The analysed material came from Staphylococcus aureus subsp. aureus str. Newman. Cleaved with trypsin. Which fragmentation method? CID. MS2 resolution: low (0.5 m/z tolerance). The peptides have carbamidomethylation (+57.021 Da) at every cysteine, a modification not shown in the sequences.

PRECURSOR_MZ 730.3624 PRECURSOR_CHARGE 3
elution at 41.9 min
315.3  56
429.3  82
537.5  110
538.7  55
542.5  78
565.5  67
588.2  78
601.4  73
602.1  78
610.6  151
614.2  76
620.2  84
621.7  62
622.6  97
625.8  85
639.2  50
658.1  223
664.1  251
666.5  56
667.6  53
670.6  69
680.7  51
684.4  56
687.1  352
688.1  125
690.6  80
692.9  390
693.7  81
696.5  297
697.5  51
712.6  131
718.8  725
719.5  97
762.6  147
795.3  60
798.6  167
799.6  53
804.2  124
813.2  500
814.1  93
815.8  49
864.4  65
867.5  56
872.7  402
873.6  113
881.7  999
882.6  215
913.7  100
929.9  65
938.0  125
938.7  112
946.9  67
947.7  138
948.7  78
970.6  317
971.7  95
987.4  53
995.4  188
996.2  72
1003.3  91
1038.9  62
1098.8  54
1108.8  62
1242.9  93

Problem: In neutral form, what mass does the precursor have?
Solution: 2188.065 Da, i.e. (m/z − 1.00728) × 3.

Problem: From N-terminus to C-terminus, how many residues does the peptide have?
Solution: Residue count: 20.

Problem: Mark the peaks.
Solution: 429.3 is y(3) +MLR(+10.01), 542.5 is y(4) +L, 670.6 is y(5) +Q, 798.6 is y(6) +Q, 913.7 is y(7) +D, 970.6 is y(8) +G, 1098.8 is y(9) +Q, 1242.9 is y(11) +GS, 690.6 is y(12)^2 +H, 718.8 is y(13)^2 +G, 762.6 is y(14)^2 +S, 813.2 is y(15)^2 +T, 881.7 is y(16)^2 +H, 995.4 is y(18)^2 +NI, 664.1 is y(18)^3, 1038.9 is y(19)^2 +S, 692.9 is y(19)^3, 315.3 is b(3) +ISN, 565.5 is b(5) +IH, 666.5 is b(6) +T, 947.7 is b(9) +SGH, 610.6 is b(12)^2 +GSQ, 639.2 is b(13)^2 +G, 696.5 is b(14)^2 +D, 946.9 is b(18)^2, 1003.3 is b(19)^2 +L, 804.2 is y(15)-H2O^2, 537.5 is b(11)-H2O^2 or a(5), 799.6 is y(6) iso1, 948.7 is b(9) iso1, 971.7 is y(8) iso1

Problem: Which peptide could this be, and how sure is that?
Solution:
  ISNIHTSGHGSQGDQQLMLR(+10.01), 0.99

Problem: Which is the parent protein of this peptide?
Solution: Ribonuclease J 1 (rnj1, Q99V09), residues 360 to 379.

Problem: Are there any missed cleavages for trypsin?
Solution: Count: 0.

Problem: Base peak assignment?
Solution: m/z 881.7 is assigned as y(16)^2, that is, the last 16 residues (HTSGHGSQGDQQLMLR), charge 2+.